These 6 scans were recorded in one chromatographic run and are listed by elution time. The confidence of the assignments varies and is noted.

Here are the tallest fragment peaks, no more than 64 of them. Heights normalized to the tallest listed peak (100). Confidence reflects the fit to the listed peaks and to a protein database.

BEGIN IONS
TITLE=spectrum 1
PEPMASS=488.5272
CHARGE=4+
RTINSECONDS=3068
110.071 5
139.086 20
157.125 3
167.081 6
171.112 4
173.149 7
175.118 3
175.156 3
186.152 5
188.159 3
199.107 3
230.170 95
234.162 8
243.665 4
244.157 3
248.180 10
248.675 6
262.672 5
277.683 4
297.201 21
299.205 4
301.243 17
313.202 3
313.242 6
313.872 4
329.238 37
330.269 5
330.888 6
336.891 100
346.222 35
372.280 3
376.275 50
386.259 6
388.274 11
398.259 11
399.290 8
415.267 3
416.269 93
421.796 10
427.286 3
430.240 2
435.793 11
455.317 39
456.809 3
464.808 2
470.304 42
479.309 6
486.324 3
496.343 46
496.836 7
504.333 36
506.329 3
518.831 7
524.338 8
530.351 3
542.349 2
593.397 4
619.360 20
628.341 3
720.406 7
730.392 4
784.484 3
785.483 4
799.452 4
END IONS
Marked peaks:
tag ion 230.170
b2 416.269
y1 376.275
b5-H3PO4++ 470.304
b1 329.238
y2 504.333
y3 619.360
a1 301.243
b2-H2O 398.259
b4++ 435.793
a2 388.274
SPK[TMT6plex]-H2O internal 524.338
b6-H3PO4++ 518.831
y4 720.406
y5-H2O 799.452
y2-NH3++ 244.157
y2-H2O 486.324
SPK[TMT6plex] internal 542.349
Best hit: [TMT6plex]-VSPK[TMT6plex]S[Phospho]PPTDQK[TMT6plex] (confidence 0.99)
PTMs: a TMT 6/10/11-plex tag on the N-terminus, a TMT 6/10/11-plex tag on K4, phosphorylation on S5 and a TMT 6/10/11-plex tag on K11 | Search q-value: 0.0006 | Observed mass: 1950.080 Da

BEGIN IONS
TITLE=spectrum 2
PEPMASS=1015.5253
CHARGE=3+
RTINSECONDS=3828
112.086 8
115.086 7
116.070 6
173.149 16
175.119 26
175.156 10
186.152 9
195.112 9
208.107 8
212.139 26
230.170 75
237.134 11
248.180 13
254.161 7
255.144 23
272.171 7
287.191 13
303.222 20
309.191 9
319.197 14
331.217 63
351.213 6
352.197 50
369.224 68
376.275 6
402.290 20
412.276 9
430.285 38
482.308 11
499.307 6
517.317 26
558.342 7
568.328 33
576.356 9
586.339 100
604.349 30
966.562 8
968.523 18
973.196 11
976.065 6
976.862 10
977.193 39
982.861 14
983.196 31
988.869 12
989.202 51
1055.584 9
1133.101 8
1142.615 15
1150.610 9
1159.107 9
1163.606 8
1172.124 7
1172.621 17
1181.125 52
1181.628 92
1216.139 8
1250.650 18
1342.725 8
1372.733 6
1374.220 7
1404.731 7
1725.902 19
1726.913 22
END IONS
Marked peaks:
b4-H3PO4 586.339
y24++ isotope 1181.628
tag ion 230.170
y3 369.224
b1 331.217
y24++ 1181.125
y3-NH3 352.197
b2 430.285
prec-H3PO4+++ isotope 983.196
b3 517.317
y1 175.119
y2-NH3 255.144
y18 isotope 1726.913
a1 303.222
a2 402.290
y18 1725.902
b8-H3PO4 968.523
y24-NH3++ 1172.621
y11 1142.615
prec-H3PO4+++ 982.861
y4 482.308
PP internal 195.112
b2-H2O 412.276
y10 1055.584
Imm-R-NH3 112.086
y13 1342.725
y2-H2O 254.161
y2 272.171
y24-H2O++ 1172.124
y3-H2O 351.213
b3-H2O 499.307
Best hit: [TMT6plex]-TVSS[Phospho]PPTSPRPGSAATVSASTSNIIPPR (confidence 0.45) or [TMT6plex]-TVSSPPTS[Phospho]PRPGSAATVSASTSNIIPPR (confidence 0.35) or [TMT6plex]-TVSSPPT[Phospho]SPRPGSAATVSASTSNIIPPR (confidence 0.10)
The peaks do not settle the modification site.
Observed mass: 3043.554 Da

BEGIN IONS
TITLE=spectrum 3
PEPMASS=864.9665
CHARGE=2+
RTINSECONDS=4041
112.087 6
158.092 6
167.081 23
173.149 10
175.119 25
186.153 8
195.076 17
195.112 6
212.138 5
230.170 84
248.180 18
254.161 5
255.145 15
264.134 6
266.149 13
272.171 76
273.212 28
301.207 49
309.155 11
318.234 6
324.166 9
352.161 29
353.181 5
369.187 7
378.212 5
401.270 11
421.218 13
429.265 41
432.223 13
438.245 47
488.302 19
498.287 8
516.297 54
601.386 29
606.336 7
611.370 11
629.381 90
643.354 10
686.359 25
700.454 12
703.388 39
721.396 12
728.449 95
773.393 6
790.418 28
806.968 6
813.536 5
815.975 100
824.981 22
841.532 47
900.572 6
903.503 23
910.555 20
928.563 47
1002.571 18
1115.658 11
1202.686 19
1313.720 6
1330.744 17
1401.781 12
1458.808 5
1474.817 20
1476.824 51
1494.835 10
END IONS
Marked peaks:
prec-H3PO4++ 815.975
b5 728.449
b4 629.381
tag ion 230.170
y2 272.171
b3 516.297
b1 301.207
b7 928.563
y4-H3PO4 438.245
b6 841.532
b2 429.265
y7-H3PO4 703.388
a4 601.386
a1 273.212
y8-H3PO4 790.418
y1 175.119
y9-H3PO4 903.503
b7-H2O 910.555
a3 488.302
y12-H3PO4 1202.686
y10-H3PO4 1002.571
y13-H3PO4 1330.744
y2-NH3 255.145
PPA internal 266.149
a5 700.454
a2 401.270
b4-H2O 611.370
y11-H3PO4 1115.658
b3-H2O 498.287
y6-H3PO4 606.336
y1-NH3 158.092
PP internal 195.112
Imm-R-NH3 112.087
a7 900.572
SPPA internal 353.181
y2-H2O 254.161
a6 813.536
Best hit: [TMT6plex]-AQSLVISPPAPS[Phospho]PR (confidence 0.99)
PTMs: a TMT 6/10/11-plex tag on the N-terminus and phosphorylation on S12 | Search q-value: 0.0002 | Observed mass: 1727.918 Da

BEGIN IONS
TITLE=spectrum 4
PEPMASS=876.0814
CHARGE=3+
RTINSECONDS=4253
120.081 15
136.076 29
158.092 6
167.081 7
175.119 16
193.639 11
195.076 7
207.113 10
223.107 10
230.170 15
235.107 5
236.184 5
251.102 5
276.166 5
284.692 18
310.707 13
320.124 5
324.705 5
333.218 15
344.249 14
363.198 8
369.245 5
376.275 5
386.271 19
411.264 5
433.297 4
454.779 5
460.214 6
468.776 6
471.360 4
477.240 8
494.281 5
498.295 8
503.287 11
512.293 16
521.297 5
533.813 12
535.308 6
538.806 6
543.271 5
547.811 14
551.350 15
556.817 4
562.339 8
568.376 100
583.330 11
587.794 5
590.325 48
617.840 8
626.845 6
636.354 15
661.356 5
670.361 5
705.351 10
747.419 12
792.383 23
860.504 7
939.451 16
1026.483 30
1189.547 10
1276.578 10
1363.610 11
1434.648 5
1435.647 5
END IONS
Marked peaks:
b3-H3PO4 568.376
y5 590.325
y9 1026.483
Imm-Y 136.076
y7 792.383
b1 386.271
b3-H3PO4++ 284.692
y8 939.451
y1 175.119
b8-H3PO4++ 512.293
Imm-F 120.081
b4-H3PO4++ 333.218
tag ion 230.170
b9-H3PO4++ 547.811
b10-H3PO4++ 583.330
b1++ 193.639
y12 1363.610
SY-CO internal 223.107
y10 1189.547
SF-CO internal 207.113
y11 1276.578
y6 705.351
y4 477.240
y3 363.198
b7-H3PO4++ 468.776
y4-NH3 460.214
b11-H3PO4++ 626.845
y1-NH3 158.092
y13 isotope 1435.647
SY internal 251.102
SF internal 235.107
b9-H2O++ 587.794
y13 1434.648
y2 276.166
b12-H3PO4++ 670.361
a2 471.360
Best hit: [TMT6plex]-RLS[Phospho]PPSSSAASSYSFSDLNSTR (confidence 0.99)
PTMs: a TMT 6/10/11-plex tag on the N-terminus and phosphorylation on S3 | Observed mass: 2625.222 Da

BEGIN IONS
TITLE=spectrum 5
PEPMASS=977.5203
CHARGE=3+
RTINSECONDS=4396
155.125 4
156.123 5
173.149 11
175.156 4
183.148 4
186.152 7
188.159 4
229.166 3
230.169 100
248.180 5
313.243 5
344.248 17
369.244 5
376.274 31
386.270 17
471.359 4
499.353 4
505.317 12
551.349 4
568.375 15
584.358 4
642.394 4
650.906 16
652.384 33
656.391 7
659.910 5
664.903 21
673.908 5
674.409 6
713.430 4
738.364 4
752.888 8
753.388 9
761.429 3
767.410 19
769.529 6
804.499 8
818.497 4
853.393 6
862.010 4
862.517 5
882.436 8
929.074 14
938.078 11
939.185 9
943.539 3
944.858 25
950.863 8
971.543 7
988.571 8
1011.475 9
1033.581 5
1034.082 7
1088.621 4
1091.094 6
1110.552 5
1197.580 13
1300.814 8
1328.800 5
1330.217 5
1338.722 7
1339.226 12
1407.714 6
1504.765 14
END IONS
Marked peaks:
tag ion 230.169
y3 652.384
y1 376.274
prec-H3PO4+++ 944.858
b9-H3PO4++ 664.903
y4 767.410
b1 386.270
b3-H3PO4 568.375
y11 1504.765
y8 1197.580
y2 505.317
y6 1011.475
b4 753.388
y11++ 752.888
y5 882.436
b16-H3PO4++ isotope 1034.082
b8-H3PO4 971.543
b17-H3PO4++ 1091.094
y10 1407.714
b16-H3PO4++ 1033.581
b9-H3PO4 1328.800
y7 1110.552
b13-H3PO4++ isotope 862.517
b10-H3PO4++ 713.430
a2 471.359
b13-H3PO4++ 862.010
b12-H3PO4++ 818.497
b2 499.353
Best hit: [TMT6plex]-RLS[Phospho]SASTGK[TMT6plex]PPLSVEDDFEK[TMT6plex] (confidence 0.40) or [TMT6plex]-RLSSAS[Phospho]TGK[TMT6plex]PPLSVEDDFEK[TMT6plex] (confidence 0.30) or [TMT6plex]-RLSS[Phospho]ASTGK[TMT6plex]PPLSVEDDFEK[TMT6plex] (confidence 0.15) or [TMT6plex]-RLSSAST[Phospho]GK[TMT6plex]PPLSVEDDFEK[TMT6plex] (confidence 0.15)
The peaks do not settle the modification site.
Observed mass: 2929.539 Da

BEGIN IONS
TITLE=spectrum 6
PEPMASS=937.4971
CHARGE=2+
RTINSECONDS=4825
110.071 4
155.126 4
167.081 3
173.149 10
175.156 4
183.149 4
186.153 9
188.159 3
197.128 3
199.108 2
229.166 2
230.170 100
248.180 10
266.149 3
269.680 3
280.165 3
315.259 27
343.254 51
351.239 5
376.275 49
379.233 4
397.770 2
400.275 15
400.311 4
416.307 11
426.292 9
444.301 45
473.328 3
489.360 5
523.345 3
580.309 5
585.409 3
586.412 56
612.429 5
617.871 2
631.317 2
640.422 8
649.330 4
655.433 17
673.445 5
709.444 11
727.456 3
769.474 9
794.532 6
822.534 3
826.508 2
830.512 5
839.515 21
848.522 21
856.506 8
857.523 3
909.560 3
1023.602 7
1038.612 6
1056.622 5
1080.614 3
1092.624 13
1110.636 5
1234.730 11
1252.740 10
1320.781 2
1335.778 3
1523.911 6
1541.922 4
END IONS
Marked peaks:
tag ion 230.170
y3 586.412
b1 343.254
y1 376.275
b2 444.301
a1 315.259
y4-H3PO4 655.433
a2 416.307
b5-H3PO4 709.444
y5-H3PO4 769.474
b2-H2O 426.292
y6-H3PO4 856.506
b4 640.422
b8-H3PO4 1023.602
y2 489.360
a4 612.429
b6-H3PO4 822.534
b7-H3PO4 909.560
b3-H2O 523.345
PV internal 197.128
TP internal 199.108
Best hit: [TMT6plex]-LTPVS[Phospho]LSNS[Phospho]PIK[TMT6plex] (confidence 0.70) or [TMT6plex]-LT[Phospho]PVSLSNS[Phospho]PIK[TMT6plex] (confidence 0.15) or [TMT6plex]-LTPVSLS[Phospho]NS[Phospho]PIK[TMT6plex] (confidence 0.10)
The peaks do not settle the modification site.
Observed mass: 1872.980 Da

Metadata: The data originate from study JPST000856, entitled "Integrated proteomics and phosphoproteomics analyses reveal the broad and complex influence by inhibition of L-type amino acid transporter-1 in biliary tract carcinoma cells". This sample is of Homo sapiens origin. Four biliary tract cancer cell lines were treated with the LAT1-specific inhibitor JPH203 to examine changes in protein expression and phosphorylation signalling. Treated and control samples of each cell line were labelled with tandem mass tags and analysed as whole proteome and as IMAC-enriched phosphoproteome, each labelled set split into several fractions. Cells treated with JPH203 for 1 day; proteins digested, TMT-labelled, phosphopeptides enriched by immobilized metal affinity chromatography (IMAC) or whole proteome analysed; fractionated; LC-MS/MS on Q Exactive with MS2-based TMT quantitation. Sample conditions: strain: HuCCT1; material: biliary tract cancer cells; extract: IMAC phosphopeptide enrichment. The protease here was trypsin. Instrument for these spectra: Q Exactive.